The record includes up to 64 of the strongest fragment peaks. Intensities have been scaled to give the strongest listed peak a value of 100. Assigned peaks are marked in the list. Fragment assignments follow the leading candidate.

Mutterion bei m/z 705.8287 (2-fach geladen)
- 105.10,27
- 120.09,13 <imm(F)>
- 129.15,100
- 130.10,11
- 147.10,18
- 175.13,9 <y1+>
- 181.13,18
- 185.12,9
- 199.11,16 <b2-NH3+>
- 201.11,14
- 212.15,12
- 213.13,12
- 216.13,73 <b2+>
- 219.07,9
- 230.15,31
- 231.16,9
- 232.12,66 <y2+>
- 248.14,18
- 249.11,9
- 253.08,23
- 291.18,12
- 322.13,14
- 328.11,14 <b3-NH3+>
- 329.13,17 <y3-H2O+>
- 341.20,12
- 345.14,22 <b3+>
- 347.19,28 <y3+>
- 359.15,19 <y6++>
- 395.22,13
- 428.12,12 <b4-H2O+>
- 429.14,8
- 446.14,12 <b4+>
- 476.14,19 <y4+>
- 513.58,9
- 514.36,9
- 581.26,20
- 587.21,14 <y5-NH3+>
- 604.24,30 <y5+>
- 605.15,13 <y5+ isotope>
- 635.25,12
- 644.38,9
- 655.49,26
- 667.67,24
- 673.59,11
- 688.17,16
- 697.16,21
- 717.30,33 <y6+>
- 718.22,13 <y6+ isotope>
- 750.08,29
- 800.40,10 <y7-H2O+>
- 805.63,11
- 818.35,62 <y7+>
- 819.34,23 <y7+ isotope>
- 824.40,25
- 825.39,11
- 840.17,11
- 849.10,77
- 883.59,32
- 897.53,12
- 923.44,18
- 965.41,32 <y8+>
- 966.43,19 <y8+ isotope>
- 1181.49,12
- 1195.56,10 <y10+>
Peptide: SQETFTLQEN[Deamidated]GR - 0.99
PTMs: deamidation on N10
Formula: C58H91N17O24
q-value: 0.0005
Residues the ladder does not order: S1-Q2

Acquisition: Biological source: Mus musculus. Experimental condition: material: foetal testis; time: embryonic day 16.5; genotype: Spocd1 HA-tagged (Spocd1HA/+); treatment: benzonase; extract: anti-HA immunoprecipitation. The digest was prepared with trypsin. Which instrument and fragmentation? Orbitrap Fusion Lumos and HCD. Fragments were measured at unit resolution, so match them within 0.5 m/z.